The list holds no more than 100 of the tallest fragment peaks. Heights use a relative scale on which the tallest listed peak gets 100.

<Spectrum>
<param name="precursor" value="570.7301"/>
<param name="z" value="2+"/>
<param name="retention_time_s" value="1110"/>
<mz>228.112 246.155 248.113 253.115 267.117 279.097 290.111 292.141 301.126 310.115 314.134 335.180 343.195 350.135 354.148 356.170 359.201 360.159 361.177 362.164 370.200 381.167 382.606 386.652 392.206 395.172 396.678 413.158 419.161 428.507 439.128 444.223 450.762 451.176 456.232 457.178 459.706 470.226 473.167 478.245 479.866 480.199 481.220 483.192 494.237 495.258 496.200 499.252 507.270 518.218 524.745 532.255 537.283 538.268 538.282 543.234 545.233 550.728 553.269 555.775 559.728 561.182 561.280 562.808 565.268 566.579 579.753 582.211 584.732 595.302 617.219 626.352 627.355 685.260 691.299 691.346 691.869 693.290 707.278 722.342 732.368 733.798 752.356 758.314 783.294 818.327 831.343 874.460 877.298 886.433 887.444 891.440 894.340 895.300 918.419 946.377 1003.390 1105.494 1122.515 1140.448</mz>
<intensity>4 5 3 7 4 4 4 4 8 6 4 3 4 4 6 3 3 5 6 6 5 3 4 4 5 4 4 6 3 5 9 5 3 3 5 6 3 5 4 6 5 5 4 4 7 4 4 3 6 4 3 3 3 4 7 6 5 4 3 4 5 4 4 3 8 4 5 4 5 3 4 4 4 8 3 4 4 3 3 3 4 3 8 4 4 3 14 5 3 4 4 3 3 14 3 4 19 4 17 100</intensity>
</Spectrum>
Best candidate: HGDFC(+57.02)YDAR, 0.90
Chemical formula: C48H65N15O16S
Theoretical neutral mass: 1139.4454 Da
Precursor error: +0.2 ppm
Measured neutral mass: 1139.446 Da
Marked peaks: {"246.155": "y2", "310.115": "b3", "361.177": "y3", "457.178": "b4", "617.219": "b5", "831.343": "y6", "877.298": "b7-H2O", "895.300": "b7", "946.377": "y7", "1003.390": "y8", "1140.448": "precursor"}

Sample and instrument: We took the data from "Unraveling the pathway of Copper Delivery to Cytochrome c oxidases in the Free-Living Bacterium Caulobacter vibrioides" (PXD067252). The sample was prepared from Caulobacter vibrioides NA1000. Experimental condition: strain: NA1000; material: whole cells. Enzyme: trypsin. Mass spectrometer: timsTOF Pro.